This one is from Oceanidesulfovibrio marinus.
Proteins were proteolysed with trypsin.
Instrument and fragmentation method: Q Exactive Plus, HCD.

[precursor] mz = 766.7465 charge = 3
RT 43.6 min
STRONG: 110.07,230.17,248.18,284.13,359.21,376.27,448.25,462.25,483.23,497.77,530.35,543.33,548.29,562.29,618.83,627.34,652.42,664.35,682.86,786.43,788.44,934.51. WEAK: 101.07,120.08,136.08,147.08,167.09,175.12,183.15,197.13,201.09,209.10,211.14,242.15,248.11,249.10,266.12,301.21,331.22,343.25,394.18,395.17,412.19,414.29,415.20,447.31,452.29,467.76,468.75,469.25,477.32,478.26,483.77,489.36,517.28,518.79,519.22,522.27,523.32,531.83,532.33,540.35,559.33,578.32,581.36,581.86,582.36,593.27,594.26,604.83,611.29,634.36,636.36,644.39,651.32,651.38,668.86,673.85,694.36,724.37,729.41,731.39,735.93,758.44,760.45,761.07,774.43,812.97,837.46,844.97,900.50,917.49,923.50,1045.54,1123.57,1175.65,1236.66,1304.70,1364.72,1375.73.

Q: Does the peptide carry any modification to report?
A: Yes, a TMT 6/10/11-plex tag on the N-terminus.

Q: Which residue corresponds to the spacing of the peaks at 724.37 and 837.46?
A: Measured gap 113.09 versus residue mass 113.08: a match to leucine or isoleucine (L/I).

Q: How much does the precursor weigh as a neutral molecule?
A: 2297.218 Da [(m/z − 1.00728) × 3].

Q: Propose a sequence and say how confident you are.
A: (tmt)-AIEWGHAELQPLLQAQHQ (prob. 0.99)

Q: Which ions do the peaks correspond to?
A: 101.07 is Q immonium, 110.07 is H immonium, 147.08 is y1+, 183.15 is PL-CO internal, 201.09 is AE internal, 209.10 is HA internal, 211.14 is PL internal, 230.17 is tag ion, 242.15 is LQ internal, 266.12 is y2-H2O+, 284.13 is y2+, 301.21 is b1+, 394.18 is y3-H2O+, 395.17 is y3-NH3+, 412.19 is y3+, 414.29 is b2+, 452.29 is LQPL internal, 462.25 is b6++, 467.76 is y8++, 483.23 is y4+, 497.77 is b7++, 523.32 is PLLQA internal, 543.33 is b3+, 562.29 is b8++, 594.26 is y5-NH3+, 611.29 is y5+, 618.83 is b9++, 651.38 is PLLQAQ internal, 673.85 is b10-H2O++, 682.86 is b10++, 724.37 is y6+, 729.41 is b4+, 731.39 is b11++, 758.44 is a5+, 761.07 is precursor-NH3+++, 786.43 is b5+, 837.46 is y7+, 917.49 is y8-NH3+, 923.50 is b6+, 934.51 is y8+, 1045.54 is y9-NH3+, 1123.57 is b8+, 1175.65 is y10+, 1236.66 is b9+, 1304.70 is y11+, 1364.72 is b10+, 1375.73 is y12+

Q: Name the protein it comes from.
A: Polyribonucleotide nucleotidyltransferase (pnp, A0ABX6NLN8), residues 207 to 224.

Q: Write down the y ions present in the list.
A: y1, y2, y3, y4, y5, y6, y7, y8, y10, y11 and y12.

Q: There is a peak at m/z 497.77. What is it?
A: The ion b7++ gives the peak at m/z 497.77; it corresponds to the first 7 residues (AIEWGHA), charge 2+.